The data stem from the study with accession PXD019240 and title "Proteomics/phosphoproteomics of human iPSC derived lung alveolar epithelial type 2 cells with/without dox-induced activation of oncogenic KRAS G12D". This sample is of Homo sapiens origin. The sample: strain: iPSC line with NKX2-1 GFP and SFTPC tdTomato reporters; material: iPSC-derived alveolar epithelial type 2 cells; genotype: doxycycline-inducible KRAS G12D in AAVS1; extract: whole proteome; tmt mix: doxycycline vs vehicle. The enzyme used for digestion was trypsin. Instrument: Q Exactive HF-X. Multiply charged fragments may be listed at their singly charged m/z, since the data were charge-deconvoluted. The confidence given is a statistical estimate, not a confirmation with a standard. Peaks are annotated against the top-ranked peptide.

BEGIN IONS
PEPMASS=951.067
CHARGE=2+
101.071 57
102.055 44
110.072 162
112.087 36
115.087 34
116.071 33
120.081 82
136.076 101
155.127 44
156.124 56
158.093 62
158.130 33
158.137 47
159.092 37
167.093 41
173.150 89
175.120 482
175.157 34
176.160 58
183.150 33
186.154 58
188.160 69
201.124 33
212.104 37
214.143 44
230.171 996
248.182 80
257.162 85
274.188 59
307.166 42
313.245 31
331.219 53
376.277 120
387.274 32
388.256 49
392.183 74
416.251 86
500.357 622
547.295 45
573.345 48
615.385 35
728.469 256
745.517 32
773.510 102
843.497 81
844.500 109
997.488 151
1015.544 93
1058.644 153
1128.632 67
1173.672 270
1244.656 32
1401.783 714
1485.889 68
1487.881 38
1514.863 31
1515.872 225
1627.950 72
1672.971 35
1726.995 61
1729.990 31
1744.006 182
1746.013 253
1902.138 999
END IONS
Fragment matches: 175.120 y1, 274.188 y2, 387.274 y3, 500.357 y4, 615.385 y5, 728.469 y6, 843.497 y7, 1015.544 y9, 1128.632 y10, 1485.889 y11, 416.251 b1, 773.510 b2, 1058.644 b5, 1173.672 b6, 1401.783 b8, 1514.863 b9, 1627.950 b10, 158.093 y1-NH3, 257.162 y2-NH3, 388.256 a1, 745.517 a2, 112.087 imm(R-NH3), 159.092 imm(W), 230.171 whole tag
Peptide: [TMT6plex]-WK[TMT6plex]LGDDIDLIVR, confident, 99%
Mods: a TMT 6/10/11-plex tag on the N-terminus and a TMT 6/10/11-plex tag on K2; Molecular formula: C82[13C]8H147N19[15N]2O23; Protein: Eukaryotic translation initiation factor 3 subunit D (EIF3D, O15371); Location: 363-374; Order not shown by the fragments: G4-D5